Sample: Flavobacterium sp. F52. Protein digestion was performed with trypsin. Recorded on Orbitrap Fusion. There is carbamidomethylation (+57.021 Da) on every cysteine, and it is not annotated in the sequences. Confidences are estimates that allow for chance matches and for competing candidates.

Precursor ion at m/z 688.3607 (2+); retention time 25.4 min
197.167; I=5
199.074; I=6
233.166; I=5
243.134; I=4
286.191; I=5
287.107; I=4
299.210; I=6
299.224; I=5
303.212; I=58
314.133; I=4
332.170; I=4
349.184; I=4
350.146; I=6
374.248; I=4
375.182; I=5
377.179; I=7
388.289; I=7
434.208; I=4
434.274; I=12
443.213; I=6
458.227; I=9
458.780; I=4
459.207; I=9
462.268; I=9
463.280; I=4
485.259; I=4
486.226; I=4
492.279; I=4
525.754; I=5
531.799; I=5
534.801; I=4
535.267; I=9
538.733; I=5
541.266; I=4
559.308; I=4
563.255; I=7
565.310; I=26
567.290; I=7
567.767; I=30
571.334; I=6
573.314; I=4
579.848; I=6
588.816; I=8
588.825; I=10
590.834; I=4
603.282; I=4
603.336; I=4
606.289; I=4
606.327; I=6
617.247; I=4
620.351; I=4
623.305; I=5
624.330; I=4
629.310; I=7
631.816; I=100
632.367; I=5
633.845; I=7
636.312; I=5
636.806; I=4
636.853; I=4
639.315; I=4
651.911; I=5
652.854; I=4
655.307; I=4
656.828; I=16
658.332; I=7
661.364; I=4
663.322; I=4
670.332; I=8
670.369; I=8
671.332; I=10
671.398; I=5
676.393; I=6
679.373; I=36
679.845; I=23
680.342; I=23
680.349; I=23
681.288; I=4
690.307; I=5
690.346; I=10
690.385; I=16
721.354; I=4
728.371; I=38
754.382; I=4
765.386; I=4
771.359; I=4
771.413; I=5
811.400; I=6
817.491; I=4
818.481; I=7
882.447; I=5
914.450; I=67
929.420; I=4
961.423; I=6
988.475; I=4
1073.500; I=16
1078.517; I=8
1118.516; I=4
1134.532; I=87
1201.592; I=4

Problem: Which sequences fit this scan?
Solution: IKGYWYFDKR [99%]

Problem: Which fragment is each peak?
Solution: y2 +KR (303.212), y4 +FD (565.310), y5 +Y (728.371), y6 +W (914.450), y8 +GY (1134.532), y8^2 (567.767), y9^2 +K (631.816), b3 +IKG (299.210), b4 +Y (462.268), b6 +WY (811.400), b8 +FD (1073.500), b9 +K (1201.592), y2-NH3 (286.191), y9-NH3^2 (623.305), a4 (434.274), parent-NH3^2 (679.845), internal KGY (349.184), internal YW (350.146), internal KGYW (535.267), parent-NH3^2+i (680.342), parent-NH3^2+i (680.349)

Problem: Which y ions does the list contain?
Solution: y2, y4, y5, y6, y8 and y9.